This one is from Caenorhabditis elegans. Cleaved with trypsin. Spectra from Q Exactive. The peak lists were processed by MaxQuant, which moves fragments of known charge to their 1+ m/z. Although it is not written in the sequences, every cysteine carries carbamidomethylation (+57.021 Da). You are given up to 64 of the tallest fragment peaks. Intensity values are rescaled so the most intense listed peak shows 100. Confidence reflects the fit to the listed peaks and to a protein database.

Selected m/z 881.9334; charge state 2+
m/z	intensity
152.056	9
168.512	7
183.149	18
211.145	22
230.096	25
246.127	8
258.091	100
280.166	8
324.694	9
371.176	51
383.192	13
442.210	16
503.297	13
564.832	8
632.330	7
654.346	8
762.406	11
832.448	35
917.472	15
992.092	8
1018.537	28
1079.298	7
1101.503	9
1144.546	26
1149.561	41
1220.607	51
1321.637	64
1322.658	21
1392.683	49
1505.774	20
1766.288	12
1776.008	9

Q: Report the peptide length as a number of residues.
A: Its length is 15 residues.

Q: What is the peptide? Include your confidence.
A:
1. PCLATAMTWVETNLR: high

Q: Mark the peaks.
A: [(503.297, "y4"), (632.330, "y5"), (917.472, "y7"), (1018.537, "y8"), (1149.561, "y9"), (1220.607, "y10"), (1321.637, "y11"), (1392.683, "y12"), (1505.774, "y13"), (258.091, "b2"), (371.176, "b3"), (442.210, "b4"), (230.096, "a2")]

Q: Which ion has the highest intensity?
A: m/z 258.091 is b2: the first 2 residues (PC), charge 1+.

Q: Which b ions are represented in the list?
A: b2, b3 and b4.

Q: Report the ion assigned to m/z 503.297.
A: The ion observed at m/z 503.297 is y4. It represents the last 4 residues (TNLR), charge 1+.